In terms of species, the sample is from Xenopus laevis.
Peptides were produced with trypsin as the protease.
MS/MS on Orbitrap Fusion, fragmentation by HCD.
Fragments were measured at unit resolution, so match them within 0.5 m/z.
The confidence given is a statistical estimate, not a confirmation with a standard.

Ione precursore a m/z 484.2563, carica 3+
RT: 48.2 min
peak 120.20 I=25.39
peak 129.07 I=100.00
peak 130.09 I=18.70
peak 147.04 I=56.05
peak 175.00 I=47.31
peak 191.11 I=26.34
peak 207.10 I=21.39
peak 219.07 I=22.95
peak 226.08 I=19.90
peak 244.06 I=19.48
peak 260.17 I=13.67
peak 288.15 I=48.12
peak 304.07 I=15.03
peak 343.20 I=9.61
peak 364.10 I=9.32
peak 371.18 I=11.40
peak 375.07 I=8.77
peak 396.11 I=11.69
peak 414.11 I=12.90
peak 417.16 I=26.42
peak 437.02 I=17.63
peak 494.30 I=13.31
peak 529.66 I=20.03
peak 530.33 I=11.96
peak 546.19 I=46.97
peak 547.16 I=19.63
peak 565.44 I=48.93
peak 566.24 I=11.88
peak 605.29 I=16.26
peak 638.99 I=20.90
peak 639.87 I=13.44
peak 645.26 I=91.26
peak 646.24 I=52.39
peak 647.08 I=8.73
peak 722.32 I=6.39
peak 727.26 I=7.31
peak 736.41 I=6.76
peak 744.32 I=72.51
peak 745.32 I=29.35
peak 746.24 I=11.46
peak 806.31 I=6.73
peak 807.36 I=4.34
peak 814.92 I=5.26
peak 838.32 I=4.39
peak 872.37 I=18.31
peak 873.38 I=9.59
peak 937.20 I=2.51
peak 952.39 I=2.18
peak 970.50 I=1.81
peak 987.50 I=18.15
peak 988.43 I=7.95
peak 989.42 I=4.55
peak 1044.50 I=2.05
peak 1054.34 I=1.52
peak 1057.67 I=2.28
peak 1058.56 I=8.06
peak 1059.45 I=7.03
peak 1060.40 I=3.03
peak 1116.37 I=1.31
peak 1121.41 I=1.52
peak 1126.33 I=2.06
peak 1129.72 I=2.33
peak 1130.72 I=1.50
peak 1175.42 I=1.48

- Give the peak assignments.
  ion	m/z
y2 +IR	288.15
y3 +E	417.16
y4 +E	546.19
y5 +V	645.26
y6 +V	744.32
y7 +K	872.37
y7 2+	437.02
y8 +D	987.50
y8 2+	494.30
y9 +A	1058.56
y9 2+	529.66
y10 +A	1129.72
y10 2+	565.44
b8	806.31
y6-NH3	727.26
b3-H2O	304.07
b4-H2O	375.07
a2	147.04
y1 or b2	175.00
y6-NH3 2+ or y6-H2O 2+	364.10
y11 2+ or b12 2+	638.99
y4 iso1	547.16
y6 iso1	745.32
b8 iso1	807.36
y7 iso1	873.38
y8 iso1	988.43
y10 iso1	1130.72

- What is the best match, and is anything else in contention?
  SSFAADKVVEEIR
Estimated confidence: firm
Other possibilities: none in contention